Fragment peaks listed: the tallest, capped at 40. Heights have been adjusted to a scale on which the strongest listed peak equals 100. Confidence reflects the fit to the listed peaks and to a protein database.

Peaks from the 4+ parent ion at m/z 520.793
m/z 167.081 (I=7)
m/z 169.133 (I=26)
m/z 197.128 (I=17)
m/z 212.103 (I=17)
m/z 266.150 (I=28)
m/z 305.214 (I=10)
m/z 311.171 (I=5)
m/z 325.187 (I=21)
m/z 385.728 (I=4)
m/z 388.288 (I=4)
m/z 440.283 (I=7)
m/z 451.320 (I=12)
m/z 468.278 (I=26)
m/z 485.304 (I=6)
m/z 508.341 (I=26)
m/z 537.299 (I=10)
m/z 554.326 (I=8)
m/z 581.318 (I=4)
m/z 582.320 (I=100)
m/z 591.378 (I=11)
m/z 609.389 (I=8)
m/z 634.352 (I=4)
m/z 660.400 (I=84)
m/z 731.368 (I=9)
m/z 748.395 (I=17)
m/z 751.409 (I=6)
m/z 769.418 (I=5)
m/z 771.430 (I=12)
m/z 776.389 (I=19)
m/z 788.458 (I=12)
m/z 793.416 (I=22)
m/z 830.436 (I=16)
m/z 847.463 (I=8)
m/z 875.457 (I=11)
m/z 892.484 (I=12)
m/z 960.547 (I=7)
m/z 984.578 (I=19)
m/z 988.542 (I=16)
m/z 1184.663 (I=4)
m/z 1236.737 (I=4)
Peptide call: none found
Observed mass: 2079.143 Da

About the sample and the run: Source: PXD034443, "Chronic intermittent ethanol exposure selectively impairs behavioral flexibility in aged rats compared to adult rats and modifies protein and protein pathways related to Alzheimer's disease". The sample was obtained from Rattus norvegicus. Recorded for this sample: material: hippocampus; time: aged (70 weeks old at start); tmt mix: ethanol gavage and water gavage rats; fraction: 11. The peptides result from digestion with trypsin. Acquired on Q Exactive HF.